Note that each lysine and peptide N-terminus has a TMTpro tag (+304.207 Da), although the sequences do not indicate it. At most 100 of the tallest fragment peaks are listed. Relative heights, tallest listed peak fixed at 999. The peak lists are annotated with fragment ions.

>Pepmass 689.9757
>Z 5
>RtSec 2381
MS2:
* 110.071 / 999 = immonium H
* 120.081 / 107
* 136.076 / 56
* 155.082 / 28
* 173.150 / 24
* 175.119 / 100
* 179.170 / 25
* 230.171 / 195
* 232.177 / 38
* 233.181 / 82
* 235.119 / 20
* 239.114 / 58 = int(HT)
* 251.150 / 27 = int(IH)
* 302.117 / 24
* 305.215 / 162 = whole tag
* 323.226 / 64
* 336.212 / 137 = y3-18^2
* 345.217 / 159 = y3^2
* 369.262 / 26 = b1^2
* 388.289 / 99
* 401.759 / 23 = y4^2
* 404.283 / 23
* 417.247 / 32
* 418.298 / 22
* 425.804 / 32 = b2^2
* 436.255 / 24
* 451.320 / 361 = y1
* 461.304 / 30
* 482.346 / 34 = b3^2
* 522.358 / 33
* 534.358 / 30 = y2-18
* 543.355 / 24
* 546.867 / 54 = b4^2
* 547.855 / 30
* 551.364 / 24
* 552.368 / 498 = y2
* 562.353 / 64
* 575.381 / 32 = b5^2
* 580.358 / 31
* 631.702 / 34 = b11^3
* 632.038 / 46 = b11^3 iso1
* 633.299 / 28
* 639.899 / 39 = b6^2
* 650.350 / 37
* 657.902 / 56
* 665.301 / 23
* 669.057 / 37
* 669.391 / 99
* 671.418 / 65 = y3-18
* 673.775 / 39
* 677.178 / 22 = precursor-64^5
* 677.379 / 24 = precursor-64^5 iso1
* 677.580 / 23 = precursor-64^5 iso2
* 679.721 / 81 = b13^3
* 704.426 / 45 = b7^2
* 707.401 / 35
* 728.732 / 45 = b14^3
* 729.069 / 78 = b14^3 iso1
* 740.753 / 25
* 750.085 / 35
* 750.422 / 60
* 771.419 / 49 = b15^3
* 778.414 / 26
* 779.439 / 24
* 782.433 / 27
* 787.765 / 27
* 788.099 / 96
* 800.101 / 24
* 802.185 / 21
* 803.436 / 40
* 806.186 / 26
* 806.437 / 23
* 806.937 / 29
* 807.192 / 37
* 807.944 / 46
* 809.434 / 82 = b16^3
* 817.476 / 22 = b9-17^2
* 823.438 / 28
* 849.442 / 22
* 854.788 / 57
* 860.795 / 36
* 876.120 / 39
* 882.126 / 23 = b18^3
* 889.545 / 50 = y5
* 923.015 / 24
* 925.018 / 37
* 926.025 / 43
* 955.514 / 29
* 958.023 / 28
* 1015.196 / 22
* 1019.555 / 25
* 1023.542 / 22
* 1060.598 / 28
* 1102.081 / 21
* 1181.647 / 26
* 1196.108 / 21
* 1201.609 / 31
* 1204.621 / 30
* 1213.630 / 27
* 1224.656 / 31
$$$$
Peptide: KLLEGEESRLESGM(ox)QNMSIHTK
Conf.: 55%
Competing matches: KLLEGEESRLESGMQNM(ox)SIHTK, 45%
These differ only in where the modification sits.
Source protein: Keratin, type II cytoskeletal 8 (KRT8, P05787)
Residues: 393-414
Organism: Homo sapiens
Observed mass: 3444.842 Da

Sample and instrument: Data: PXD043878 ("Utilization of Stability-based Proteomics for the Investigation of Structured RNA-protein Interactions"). In terms of species, the sample is from Homo sapiens. The sample: strain: LNCaP; material: nuclear lysate. The peptides come from proteins digested with trypsin. For these measurements the instrument was Orbitrap Exploris 480 and fragmentation was done by HCD.